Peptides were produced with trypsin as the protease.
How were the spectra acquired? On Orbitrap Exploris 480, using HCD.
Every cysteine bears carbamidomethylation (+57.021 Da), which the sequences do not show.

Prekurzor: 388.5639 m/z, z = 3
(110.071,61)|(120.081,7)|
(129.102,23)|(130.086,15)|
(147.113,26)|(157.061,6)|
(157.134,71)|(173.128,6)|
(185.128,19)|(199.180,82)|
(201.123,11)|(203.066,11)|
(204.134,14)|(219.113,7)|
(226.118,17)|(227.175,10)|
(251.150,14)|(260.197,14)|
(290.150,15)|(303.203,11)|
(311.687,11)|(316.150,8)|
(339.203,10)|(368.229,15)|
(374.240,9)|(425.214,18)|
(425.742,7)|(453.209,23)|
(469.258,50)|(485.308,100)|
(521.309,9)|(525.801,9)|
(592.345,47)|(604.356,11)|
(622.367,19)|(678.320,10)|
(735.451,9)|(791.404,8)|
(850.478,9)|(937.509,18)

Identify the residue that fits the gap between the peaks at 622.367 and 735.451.
Measured gap 113.084 versus residue mass 113.084: a match to leucine or isoleucine (L/I).

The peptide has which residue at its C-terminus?
K, that is, lysine.

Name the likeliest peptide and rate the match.
* LISDLHPQLK (0.99)

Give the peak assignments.
mz,ion
485.308,y4
199.180,a2
110.071,imm H
469.258,y8²⁺
147.113,y1
453.209,internal SDLH
129.102,y1-H2O
622.367,y5
937.509,y8
226.118,internal PQ
130.086,y1-NH3
368.229,y6²⁺
251.150,internal LH
260.197,y2
311.687,y5²⁺
203.066,internal SD
201.123,internal IS
339.203,internal PQL
227.175,b2
850.478,y7
735.451,y6
525.801,y9²⁺
316.150,internal ISD
425.742,y7²⁺
173.128,internal IS-CO

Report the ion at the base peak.
Identity of m/z 485.308: y4 - the last 4 residues (PQLK), charge 1+.

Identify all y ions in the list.
y1, y2, y4, y5, y6, y7, y8 and y9.

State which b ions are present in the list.
b2.

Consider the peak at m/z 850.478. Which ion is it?
The ion at m/z 850.478 is y7, corresponding to the last 7 residues (DLHPQLK), charge 1+.